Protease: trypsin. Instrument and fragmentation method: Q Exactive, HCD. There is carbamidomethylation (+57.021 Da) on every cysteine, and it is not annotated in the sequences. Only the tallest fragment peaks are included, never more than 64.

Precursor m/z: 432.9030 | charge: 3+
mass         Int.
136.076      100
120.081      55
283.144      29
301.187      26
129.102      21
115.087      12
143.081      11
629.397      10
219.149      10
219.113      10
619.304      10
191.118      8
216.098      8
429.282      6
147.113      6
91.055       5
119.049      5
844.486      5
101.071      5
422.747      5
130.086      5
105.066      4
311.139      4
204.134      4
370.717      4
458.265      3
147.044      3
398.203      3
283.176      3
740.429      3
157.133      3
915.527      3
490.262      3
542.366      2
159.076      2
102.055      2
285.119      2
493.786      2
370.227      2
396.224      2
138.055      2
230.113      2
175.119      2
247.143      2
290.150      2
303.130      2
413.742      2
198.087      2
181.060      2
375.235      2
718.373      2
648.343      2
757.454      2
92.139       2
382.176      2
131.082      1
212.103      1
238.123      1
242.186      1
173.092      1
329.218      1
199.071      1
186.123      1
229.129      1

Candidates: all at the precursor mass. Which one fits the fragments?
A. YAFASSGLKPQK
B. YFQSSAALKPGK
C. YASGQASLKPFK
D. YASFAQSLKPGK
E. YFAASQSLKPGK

The answer is E, YFAASQSLKPGK. Matches (b and y ions) = 7 for A, 7 for B, 1 for C, 7 for D and 14 for E.

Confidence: 99%
Ion assignments: {"136.076": "imm Y", "120.081": "imm F", "283.144": "a(2)", "301.187": "y(3)", "129.102": "y(1)-H2O", "115.087": "int(AA-CO)", "143.081": "int(AA)", "629.397": "y(6)", "219.113": "int(FA)", "191.118": "int(FA-CO)", "216.098": "int(SQ)", "429.282": "y(4)", "147.113": "y(1)", "844.486": "y(8)", "101.071": "imm Q", "422.747": "y(8)++", "130.086": "y(1)-NH3", "311.139": "b(2)", "204.134": "y(2)", "370.717": "y(7)-NH3++", "458.265": "y(9)++", "283.176": "y(3)-H2O", "740.429": "y(7)-NH3", "915.527": "y(9)", "542.366": "y(5)", "159.076": "int(AS)", "285.119": "int(SQS-H2O)", "493.786": "y(10)++", "370.227": "y(7)-H2O++", "230.113": "int(AAS)", "290.150": "int(FAA)", "303.130": "int(SQS)", "413.742": "y(8)-H2O++", "198.087": "int(SQ-H2O)", "757.454": "y(7)", "382.176": "b(3)", "131.082": "int(AS-CO)", "212.103": "int(AAS-H2O)", "242.186": "int(LK)", "329.218": "int(SLK)", "186.123": "y(2)-H2O"}